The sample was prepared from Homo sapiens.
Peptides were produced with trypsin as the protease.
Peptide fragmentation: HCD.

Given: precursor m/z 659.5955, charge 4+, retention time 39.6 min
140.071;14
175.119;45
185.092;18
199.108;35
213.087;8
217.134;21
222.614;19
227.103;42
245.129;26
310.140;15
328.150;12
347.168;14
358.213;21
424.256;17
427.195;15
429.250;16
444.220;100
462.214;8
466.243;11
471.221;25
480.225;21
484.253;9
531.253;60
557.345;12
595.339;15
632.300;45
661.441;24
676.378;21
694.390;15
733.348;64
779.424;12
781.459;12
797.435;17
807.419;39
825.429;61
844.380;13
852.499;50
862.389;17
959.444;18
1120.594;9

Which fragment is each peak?
175.119 (y1 +R); 347.168 (y3 +GD); 444.220 (y4 +P); 222.614 (y4^2); 531.253 (y5 +S); 632.300 (y6 +T); 733.348 (y7 +T); 862.389 (y8 +E); 959.444 (y9 +P); 480.225 (y9^2); 328.150 (b3 +ETP); 484.253 (b4 +R); 694.390 (b6 +PL); 825.429 (b7 +M); 427.195 (y4-17); 844.380 (y8-18); 471.221 (y9-18^2); 213.087 (b2-18); 310.140 (b3-18); 466.243 (b4-18); 676.378 (b6-18); 807.419 (b7-18); 797.435 (a7); 185.092 (int SP); 199.108 (int TP); 217.134 (int PF-28); 227.103 (int PE); 245.129 (int PF); 358.213 (int PFL); 424.256 (int PPTK); 429.250 (int PFLA); 595.339 (int PRPLM)

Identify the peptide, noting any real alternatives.
ETPRPLMPPTKPFLAPETTSPGDR
Confidence in the match: 0.99
Competing matches: none

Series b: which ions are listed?
b3, b4, b6 and b7.